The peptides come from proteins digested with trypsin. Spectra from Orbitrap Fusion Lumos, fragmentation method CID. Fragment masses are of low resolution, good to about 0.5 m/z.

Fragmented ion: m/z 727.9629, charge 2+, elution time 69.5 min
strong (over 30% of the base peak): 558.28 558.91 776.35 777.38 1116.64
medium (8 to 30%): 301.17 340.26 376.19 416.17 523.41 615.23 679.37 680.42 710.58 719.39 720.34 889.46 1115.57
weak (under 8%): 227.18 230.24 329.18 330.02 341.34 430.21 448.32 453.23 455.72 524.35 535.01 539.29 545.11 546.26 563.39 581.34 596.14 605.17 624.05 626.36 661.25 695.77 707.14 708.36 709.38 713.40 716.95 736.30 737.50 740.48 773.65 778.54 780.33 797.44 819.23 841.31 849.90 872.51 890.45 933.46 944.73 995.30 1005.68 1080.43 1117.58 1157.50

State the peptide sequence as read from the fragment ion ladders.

Precursor: m/z 727.9629; charge: 2+; neutral mass: 1453.911 Da.

y ladder, starting at 19.018 for water plus a proton, read from the C-terminus:
y1 376.19: +357.17 = K(+229.16)
y2 523.41: +147.22 = F
y4 719.39: +195.98 = a gap consistent with P + V
y5 776.35: +56.96 = G
y6 889.46: +113.11 = L/I
y8 1115.57: +226.11 = a gap consistent with E + P, or L/I + L/I
Step from the last y ion to MH+: 339.35 = a stretch that the mass alone does not identify

Take a proton (1.007) as the start and read the b series from the N-terminus:
b2 227.18: +226.17 = a gap consistent with E + P, or L/I + L/I
b3 340.26: +113.08 = L/I
b? 679.37: +339.11 = a stretch that the mass alone does not identify
b? 736.30: +56.93 = G

These steps get as far as (226.17 Da)L(226.11 Da)LG(195.98 Da)FK[TMT6plex], leaving the gaps open. L is written for L/I.

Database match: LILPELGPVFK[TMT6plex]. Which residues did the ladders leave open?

The gap of 226.17 is LI, calculated 226.168.
The gap of 226.11 is PE, calculated 226.095.
The gap of 195.98 is PV, calculated 196.121.
Peptide mass: 1453.911 Da (calculated).

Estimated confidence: confident, 99%
Assignments:
- 376.19: y1
- 523.41: y2
- 719.39: y4
- 776.35: y5
- 889.46: y6
- 1115.57: y8
- 558.28: y8^2
- 615.23: y9^2
- 227.18: b2
- 340.26: b3
- 679.37: b6
- 736.30: b7
- 872.51: y6-NH3
- 524.35: y2 M+1
- 890.45: y6 M+1